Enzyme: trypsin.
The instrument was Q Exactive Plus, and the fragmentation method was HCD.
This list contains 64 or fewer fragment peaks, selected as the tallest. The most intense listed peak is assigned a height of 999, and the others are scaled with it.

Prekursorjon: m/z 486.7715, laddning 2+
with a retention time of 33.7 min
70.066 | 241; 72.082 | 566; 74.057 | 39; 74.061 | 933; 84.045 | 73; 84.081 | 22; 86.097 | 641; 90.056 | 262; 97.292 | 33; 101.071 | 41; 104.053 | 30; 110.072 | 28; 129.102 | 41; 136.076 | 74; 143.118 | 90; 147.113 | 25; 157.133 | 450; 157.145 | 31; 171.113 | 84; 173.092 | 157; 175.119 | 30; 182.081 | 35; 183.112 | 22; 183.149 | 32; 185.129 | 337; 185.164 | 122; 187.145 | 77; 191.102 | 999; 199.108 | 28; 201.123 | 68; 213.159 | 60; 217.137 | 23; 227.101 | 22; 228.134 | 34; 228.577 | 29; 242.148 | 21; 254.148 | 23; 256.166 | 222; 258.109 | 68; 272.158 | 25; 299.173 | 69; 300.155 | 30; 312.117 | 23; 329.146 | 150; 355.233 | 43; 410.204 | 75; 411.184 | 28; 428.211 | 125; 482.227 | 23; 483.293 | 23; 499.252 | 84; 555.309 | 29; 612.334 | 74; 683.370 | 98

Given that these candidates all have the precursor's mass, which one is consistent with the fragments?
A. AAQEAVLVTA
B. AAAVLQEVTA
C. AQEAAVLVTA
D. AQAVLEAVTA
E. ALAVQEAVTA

Chosen: E (ALAVQEAVTA).

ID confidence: almost certain, 99%
Peak identities:
m/z 191.102: y2+
m/z 74.061: immonium T
m/z 86.097: immonium L/I
m/z 72.082: immonium V
m/z 157.133: a2+
m/z 185.129: b2+
m/z 90.056: y1+
m/z 256.166: b3+
m/z 173.092: y2-H2O+
m/z 329.146: internal-QEA
m/z 428.211: internal-AVQE
m/z 683.370: b7+
m/z 143.118: internal-AV-CO
m/z 171.113: internal-AV
m/z 612.334: b6+
m/z 84.045: immonium E-H2O
m/z 299.173: internal-AVQ
m/z 201.123: internal-VT
m/z 258.109: internal-QE
m/z 355.233: b4+
m/z 101.071: immonium Q
m/z 228.134: internal-VQ
m/z 300.155: internal-EAV
m/z 272.158: y3-H2O+
m/z 483.293: b5+
m/z 183.112: internal-VT-H2O